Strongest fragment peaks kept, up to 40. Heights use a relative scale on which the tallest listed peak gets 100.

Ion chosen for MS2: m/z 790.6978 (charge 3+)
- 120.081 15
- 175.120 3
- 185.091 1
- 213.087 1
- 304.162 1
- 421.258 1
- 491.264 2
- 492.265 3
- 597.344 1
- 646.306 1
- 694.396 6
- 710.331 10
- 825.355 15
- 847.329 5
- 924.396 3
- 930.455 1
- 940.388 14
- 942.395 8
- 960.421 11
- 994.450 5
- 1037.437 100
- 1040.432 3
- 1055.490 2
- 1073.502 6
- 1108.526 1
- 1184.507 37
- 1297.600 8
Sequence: TTGEVEDDLLIFPDDC(cam)EFVR
Match confidence: 0.99
Modifications: carbamidomethylation on C16 | Molecular formula: C103H156N24O38S | Calculated mass: 2369.0733 Da | Precursor error: -0.7 ppm | Intensity explained: 86% | Bonds covered: 10 of 19 | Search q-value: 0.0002 | Order not shown by the fragments: T1-D8, C16-E17, F18-V19
Marked peaks: 120.081 = immonium F, 175.120 = y1, 185.091 = b2-H2O, 213.087 = internal PD, 421.258 = y3, 710.331 = y5, 825.355 = y6, 847.329 = b8, 940.388 = y7, 960.421 = b9, 1037.437 = y8, 1055.490 = b10-H2O, 1073.502 = b10, 1184.507 = y9, 1297.600 = y10

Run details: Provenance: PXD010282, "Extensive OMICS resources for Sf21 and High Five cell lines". Species in the dataset: Spodoptera frugiperda and Trichoplusia ni. Recorded for this sample: strain: High Five; material: cells; extract: tryptic peptides, high pH reversed-phase prefractionated; method: MaxQuant Andromeda peak list, HCD FTMS. Proteins were cut into peptides with trypsin. Processing: isotope clusters collapsed and converted to charge 1; other peaks left as measured.